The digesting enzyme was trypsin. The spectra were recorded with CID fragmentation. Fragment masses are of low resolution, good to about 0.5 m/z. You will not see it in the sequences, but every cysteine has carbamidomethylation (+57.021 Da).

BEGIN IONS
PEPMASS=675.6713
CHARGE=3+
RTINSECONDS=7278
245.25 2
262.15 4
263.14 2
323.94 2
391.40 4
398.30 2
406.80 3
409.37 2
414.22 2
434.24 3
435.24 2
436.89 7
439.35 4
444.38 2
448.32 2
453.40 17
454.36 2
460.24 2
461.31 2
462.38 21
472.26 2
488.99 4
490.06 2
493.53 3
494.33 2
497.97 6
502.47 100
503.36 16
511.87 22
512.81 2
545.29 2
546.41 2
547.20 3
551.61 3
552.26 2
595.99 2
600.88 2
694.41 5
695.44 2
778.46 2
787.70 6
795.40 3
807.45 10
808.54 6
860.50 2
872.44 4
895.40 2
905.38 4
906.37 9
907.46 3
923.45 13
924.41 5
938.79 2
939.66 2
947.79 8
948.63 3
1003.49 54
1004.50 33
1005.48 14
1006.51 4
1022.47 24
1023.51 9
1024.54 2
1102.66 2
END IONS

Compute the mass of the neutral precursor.
Multiplying (m/z − 1.00728) by 3 gives a neutral mass of 2023.992 Da.

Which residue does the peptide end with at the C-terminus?
L/I, leucine or isoleucine.

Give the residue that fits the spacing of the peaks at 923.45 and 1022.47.
For a gap of 99.02, the match is valine (V), with residue mass 99.07.

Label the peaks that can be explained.
- 434.24: b4-H2O
- 453.40: b8-H2O^2
- 462.38: b8^2
- 502.47: y8^2
- 511.87: b9^2
- 547.20: y4
- 694.41: y5
- 695.44: y5+i
- 795.40: b7
- 807.45: y6
- 906.37: y7 or b8-NH3
- 923.45: b8
- 924.41: b8+i
- 947.79: b16^2
- 1003.49: y8
- 1004.50: y8+i
- 1022.47: b9
- 1023.51: b9+i
- 1102.66: y9

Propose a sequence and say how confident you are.
QSVHPDMQVPVLFHYDI, confident

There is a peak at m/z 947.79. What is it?
Identity of m/z 947.79: b16^2 - the first 16 residues (QSVHPDMQVPVLFHYD), charge 2+.

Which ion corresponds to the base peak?
The peak at m/z 502.47 is y8^2: the last 8 residues (PVLFHYDI), charge 2+.